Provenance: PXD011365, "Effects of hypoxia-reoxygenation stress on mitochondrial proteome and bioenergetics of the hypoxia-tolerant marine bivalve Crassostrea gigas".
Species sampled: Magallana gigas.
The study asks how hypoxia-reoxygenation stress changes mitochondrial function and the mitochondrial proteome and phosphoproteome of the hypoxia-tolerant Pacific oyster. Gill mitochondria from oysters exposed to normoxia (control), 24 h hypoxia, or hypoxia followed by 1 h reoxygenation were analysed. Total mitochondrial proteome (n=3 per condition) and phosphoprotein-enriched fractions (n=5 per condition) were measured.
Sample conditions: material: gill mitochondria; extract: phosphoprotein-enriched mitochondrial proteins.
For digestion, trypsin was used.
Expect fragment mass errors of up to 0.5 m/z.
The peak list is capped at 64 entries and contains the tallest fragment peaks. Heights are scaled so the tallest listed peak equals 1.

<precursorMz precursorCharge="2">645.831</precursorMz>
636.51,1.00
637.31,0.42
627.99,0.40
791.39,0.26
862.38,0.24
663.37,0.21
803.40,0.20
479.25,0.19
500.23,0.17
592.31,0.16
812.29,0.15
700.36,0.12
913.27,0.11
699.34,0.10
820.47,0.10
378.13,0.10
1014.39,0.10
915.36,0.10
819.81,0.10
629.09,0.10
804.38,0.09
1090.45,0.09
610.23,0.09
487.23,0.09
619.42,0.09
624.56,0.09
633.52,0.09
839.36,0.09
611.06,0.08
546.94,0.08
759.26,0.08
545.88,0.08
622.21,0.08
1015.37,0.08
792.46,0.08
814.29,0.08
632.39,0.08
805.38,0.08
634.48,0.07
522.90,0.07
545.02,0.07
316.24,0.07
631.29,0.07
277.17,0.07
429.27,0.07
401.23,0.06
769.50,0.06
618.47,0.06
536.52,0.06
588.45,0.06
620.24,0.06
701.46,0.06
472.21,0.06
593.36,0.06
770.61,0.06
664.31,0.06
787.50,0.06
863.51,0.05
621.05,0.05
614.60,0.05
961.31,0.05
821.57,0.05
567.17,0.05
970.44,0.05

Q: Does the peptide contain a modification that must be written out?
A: No, there is none to report.

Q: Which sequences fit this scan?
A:
- AEDLAQALTGSSK [almost certain, 99%]

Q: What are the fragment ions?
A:
- 378.13: y4
- 401.23: a4
- 429.27: b4
- 472.21: a5
- 479.25: y5
- 500.23: b5
- 545.88: y11^2
- 592.31: y6
- 593.36: y6 isotope
- 610.23: b6-H2O or y12^2
- 636.51: p-H2O^2
- 663.37: y7
- 664.31: y7 isotope
- 699.34: b7
- 791.39: y8
- 792.46: y8 isotope
- 812.29: b8
- 862.38: y9
- 863.51: y9 isotope
- 913.27: b9
- 970.44: b10
- 1090.45: y11

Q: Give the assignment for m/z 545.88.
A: The ion y11^2 gives the peak at m/z 545.88; it corresponds to the last 11 residues (DLAQALTGSSK), charge 2+.